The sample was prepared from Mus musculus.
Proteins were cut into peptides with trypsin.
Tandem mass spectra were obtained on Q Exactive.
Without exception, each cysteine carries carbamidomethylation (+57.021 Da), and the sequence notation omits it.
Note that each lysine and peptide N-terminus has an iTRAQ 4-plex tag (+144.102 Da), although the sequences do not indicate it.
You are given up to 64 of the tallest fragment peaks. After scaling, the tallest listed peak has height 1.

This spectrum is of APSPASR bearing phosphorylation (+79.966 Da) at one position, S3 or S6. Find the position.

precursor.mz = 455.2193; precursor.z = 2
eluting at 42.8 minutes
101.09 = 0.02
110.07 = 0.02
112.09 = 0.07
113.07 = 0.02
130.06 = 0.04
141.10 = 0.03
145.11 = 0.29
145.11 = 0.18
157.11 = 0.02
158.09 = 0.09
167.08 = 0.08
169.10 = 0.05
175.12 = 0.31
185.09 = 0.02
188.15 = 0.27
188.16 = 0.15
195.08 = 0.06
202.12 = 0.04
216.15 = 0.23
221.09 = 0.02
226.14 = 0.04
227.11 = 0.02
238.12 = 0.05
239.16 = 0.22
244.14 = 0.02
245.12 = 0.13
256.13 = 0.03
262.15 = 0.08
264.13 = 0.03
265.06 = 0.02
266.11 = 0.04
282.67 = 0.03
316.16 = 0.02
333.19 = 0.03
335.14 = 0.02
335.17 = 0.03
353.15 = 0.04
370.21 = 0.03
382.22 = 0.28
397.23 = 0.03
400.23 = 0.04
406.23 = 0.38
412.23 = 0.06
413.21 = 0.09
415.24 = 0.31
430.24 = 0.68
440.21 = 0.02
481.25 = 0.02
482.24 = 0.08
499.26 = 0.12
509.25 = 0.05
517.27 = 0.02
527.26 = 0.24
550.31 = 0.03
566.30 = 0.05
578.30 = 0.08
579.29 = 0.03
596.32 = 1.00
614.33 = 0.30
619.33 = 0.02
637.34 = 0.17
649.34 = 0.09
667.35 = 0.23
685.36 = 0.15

The answer is S3, corresponding to APS[Phospho]PASR. There is a fit between y2 at 262.15, y3 at 333.19 and y4 at 430.24 and S3, and none between y2 at 262.15, y3 at 333.19 and y4 at 430.24 and S6.

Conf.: 99%
Labelled peaks:
112.09: immonium R-17
141.10: int. PA-28
145.11: whole tag
157.11: y1-18
158.09: y1-17
169.10: int. PA
175.12: y1
188.15: a1
216.15: b1
238.12: int. PAS-18
244.14: y2-18
245.12: y2-17
256.13: int. PAS
262.15: y2
265.06: int. PS[Phospho]
316.16: y3-17
333.19: y3
382.22: b3-98
406.23: p-98^2
412.23: y4-18
413.21: y4-17
430.24: y4
499.26: y5-98
550.31: b5-98
596.32: y6-98
637.34: b6-98